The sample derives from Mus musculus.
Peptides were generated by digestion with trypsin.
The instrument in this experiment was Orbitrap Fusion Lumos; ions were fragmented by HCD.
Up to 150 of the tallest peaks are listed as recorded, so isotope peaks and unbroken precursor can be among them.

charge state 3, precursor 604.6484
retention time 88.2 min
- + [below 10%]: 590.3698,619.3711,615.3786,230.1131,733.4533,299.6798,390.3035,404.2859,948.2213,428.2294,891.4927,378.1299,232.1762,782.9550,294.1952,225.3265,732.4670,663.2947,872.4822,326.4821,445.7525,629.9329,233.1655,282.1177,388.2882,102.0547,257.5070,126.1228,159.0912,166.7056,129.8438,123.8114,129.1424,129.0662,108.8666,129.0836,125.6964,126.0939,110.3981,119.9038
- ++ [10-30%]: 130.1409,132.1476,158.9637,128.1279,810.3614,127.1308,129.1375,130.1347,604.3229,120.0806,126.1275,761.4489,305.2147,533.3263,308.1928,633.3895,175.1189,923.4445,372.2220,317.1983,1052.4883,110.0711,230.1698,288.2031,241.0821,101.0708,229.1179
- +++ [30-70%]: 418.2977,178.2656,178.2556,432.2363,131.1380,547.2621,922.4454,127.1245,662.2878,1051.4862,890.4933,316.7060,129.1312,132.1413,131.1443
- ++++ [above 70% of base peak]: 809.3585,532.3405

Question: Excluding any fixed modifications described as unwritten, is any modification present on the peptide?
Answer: Yes. On the peptide: a TMTpro tag on the N-terminus.

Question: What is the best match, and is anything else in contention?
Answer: (+304.21)-LNTQEIFDDWAR (99%)

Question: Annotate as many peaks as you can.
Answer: 101.0708: immonium Q; 102.0547: immonium E; 120.0806: immonium F; 126.1228: reporter; 126.1275: reporter; 127.1245: reporter; 127.1308: reporter; 128.1279: reporter; 129.1312: reporter; 129.1375: reporter; 129.1424: reporter; 130.1347: reporter; 130.1409: reporter; 131.1380: reporter; 131.1443: reporter; 132.1413: reporter; 132.1476: reporter; 159.0912: immonium W; 175.1189: y(1)+; 230.1131: int. TQ; 305.2147: cleaved tag; 378.1299: int. FDD; 390.3035: a(1)+; 418.2977: b(1)+; 432.2363: y(3)+; 532.3405: b(2)+; 547.2621: y(4)+; 615.3786: b(3)-H2O+; 633.3895: b(3)+; 662.2878: y(5)+; 663.2947: y(5)+ 13C; 733.4533: a(4)+; 761.4489: b(4)+; 809.3585: y(6)+; 810.3614: y(6)+ 13C; 872.4822: b(5)-H2O+; 890.4933: b(5)+; 891.4927: b(5)+ 13C; 922.4454: y(7)+; 923.4445: y(7)+ 13C; 1051.4862: y(8)+; 1052.4883: y(8)+ 13C

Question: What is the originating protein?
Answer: Cytoplasmic dynein 1 heavy chain 1 (Dync1h1, Q9JHU4), residues 691 to 702.

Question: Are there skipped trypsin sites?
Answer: It has none.

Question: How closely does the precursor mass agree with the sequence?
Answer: That is an error of +3.3 ppm, since the calculated m/z is 604.6464.

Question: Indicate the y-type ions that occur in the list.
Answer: y1, y3, y4, y5, y6, y7 and y8.